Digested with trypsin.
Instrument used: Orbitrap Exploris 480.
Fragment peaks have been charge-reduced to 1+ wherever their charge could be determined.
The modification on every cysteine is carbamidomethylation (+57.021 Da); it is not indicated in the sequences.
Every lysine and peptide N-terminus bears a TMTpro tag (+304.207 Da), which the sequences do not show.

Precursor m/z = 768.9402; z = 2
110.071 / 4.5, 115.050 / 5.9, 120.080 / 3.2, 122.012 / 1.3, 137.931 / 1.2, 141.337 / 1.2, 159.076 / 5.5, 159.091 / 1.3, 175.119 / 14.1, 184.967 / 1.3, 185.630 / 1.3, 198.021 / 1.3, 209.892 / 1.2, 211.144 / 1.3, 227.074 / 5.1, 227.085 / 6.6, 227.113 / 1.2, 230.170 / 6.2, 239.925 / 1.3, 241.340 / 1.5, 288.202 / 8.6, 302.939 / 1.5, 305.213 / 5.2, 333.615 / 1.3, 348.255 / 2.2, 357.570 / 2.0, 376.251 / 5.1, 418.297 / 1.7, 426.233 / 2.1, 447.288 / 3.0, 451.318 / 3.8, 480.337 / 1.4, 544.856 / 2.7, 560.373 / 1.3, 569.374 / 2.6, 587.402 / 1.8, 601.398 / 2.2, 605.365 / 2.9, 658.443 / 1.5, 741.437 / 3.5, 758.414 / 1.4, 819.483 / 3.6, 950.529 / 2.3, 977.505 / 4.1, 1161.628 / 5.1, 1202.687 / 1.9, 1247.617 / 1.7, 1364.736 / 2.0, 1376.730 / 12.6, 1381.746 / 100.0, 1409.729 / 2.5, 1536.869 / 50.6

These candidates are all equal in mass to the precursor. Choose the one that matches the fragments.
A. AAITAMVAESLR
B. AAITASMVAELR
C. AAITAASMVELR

Result: B, AAITASMVAELR. Ion matches (b and y): 7 for A, 9 for B and 7 for C.

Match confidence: very strong
Matched peaks: 1536.87 (p), 175.12 (y1), 288.20 (y2), 305.21 (cleaved tag), 376.25 (b1), 1161.63 (y11), 977.51 (y9), 819.48 (b6), 447.29 (b2), 950.53 (b7), 348.26 (a1), 560.37 (b3)